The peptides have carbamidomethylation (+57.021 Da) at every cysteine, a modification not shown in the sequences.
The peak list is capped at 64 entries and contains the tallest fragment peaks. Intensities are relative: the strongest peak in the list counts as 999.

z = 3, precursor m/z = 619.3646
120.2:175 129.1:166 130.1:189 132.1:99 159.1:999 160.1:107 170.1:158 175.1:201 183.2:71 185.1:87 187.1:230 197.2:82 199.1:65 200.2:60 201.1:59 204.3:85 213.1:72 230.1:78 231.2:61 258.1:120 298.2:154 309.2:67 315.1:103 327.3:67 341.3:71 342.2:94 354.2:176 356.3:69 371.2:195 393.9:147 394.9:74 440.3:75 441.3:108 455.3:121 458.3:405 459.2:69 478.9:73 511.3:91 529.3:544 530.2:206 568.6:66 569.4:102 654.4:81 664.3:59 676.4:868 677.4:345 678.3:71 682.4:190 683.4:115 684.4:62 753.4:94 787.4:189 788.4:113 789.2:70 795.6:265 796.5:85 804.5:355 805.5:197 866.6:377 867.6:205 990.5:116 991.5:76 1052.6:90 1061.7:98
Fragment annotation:
159.1 imm(W)
676.4 y6
529.3 y5
458.3 y4
866.6 b8
804.5 y7
677.4 y6 isotope
795.6 b7
530.2 y5 isotope
867.6 b8 isotope
175.1 y1
805.5 y7 isotope
371.2 y3
682.4 b6
354.2 y3-NH3
120.2 imm(F)
990.5 y8
441.3 y4-NH3
569.4 b5
1061.7 y9
342.2 b6++
511.3 y5-H2O
1052.6 b9
796.5 b7 isotope
991.5 y8 isotope
440.3 b4
459.2 y4 isotope
327.3 b3
309.2 b3-H2O
Suggested sequence: KVVIELLAWQFASPVR
ID confidence: 0.99
Explained intensity: 66% | Bond coverage: 12 of 15 | Source protein: Fatty acid synthase (MSMEI_4637, I7GCU8) | Residues: 1663-1678 | Protein's organism: Mycolicibacterium smegmatis | Neutral mass: 1855.072 Da

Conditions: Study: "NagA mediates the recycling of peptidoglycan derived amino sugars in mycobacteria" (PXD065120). The specimen is from Mycolicibacterium smegmatis. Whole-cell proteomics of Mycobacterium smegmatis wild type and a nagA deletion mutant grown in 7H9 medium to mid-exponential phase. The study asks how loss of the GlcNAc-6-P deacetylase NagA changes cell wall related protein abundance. Conditions of this sample: material: whole cells; medium: Middlebrook 7H9; time: mid-exponential phase (OD600 0.8); genotype: wild type. Protein cleavage by trypsin. The instrument was Orbitrap Fusion. Fragments were measured at unit resolution, so match them within 0.5 m/z.